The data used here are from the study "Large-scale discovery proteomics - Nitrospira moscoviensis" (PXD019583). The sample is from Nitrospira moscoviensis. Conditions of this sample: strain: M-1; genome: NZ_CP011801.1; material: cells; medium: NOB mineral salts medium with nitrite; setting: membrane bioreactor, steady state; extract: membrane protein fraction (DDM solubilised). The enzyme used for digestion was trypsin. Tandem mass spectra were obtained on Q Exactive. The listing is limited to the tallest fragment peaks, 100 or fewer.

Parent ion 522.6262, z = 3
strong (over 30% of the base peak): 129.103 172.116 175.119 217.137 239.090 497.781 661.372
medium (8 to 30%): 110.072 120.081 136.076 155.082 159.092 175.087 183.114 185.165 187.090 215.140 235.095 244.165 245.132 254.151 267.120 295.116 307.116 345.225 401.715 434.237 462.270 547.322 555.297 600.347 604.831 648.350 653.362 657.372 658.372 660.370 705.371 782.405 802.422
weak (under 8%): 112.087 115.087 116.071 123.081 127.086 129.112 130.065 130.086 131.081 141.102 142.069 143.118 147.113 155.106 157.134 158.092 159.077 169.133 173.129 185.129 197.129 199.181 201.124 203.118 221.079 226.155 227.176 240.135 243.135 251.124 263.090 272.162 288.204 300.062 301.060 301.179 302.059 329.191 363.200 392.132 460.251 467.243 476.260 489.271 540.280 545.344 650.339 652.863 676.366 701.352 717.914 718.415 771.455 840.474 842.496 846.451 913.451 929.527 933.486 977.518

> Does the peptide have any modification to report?
Negative.

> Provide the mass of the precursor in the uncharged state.
Take the m/z, subtract 1.00728, multiply what remains by 3, and you get 1564.857 Da.

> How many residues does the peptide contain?
13 residues in total.

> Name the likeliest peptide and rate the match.
MILVDHQIRDAVR [very high, 99%]

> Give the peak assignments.
imm H 110.072 | imm R-17 112.087 | imm R 129.112 | y_1-17 158.092 | y_1 175.119 | a_2 217.137 | b_2 245.132 | y_3 345.225 | y_4 460.251 | b_8-17^2+ 467.243 | y_8-17^2+ 489.271 | y_8^2+ 497.781 | y_9^2+ 555.297 | y_10^2+ 604.831 | y_11-17^2+ 652.863 | y_11^2+ 661.372 | y_12^2+ 717.914 | y_12^2+ isotope 718.415 | y_7-17 840.474 | b_8-17 933.486
Apparently also in the isolation window: LSALGPGGLTR [z=2] - b_2 201.124 | b_3 272.162 | y_6 600.347 | b_8 653.362 | y_7 657.372